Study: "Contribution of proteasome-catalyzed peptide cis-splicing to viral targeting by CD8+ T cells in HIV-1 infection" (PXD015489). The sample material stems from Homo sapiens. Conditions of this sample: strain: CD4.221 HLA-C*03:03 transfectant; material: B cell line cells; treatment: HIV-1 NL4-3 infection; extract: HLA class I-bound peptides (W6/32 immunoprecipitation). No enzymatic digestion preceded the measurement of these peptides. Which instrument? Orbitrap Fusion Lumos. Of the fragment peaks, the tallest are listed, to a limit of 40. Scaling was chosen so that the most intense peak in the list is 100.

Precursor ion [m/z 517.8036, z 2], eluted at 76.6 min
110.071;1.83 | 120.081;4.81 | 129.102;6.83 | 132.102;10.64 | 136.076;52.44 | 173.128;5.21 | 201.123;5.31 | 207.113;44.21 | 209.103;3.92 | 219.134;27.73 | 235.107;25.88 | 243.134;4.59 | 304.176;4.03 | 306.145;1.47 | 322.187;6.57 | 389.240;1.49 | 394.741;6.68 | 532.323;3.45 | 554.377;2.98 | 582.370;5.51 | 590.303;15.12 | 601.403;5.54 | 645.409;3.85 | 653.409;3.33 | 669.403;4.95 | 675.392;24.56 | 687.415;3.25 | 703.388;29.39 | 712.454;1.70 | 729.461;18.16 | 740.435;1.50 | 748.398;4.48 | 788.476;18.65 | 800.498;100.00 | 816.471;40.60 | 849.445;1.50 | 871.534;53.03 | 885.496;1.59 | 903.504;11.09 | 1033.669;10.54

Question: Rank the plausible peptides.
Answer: YAAQRIISL
Reliability: high, 99%
Other candidates: none

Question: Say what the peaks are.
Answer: {"132.102": "y1", "219.134": "y2", "601.403": "y5", "729.461": "y6", "800.498": "y7", "871.534": "y8", "235.107": "b2", "306.145": "b3", "590.303": "b5", "703.388": "b6", "816.471": "b7", "903.504": "b8", "201.123": "y2-H2O", "885.496": "b8-H2O", "207.113": "a2", "675.392": "a6", "788.476": "a7", "136.076": "imm(Y)"}

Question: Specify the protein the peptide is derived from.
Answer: Dymeclin (DYM, Q7RTS9), residues 480 to 488.

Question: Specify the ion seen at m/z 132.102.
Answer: The peak at m/z 132.102 comes from y1, that is, the last residue (L), charge 1+.

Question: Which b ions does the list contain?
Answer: b2, b3, b5, b6, b7 and b8.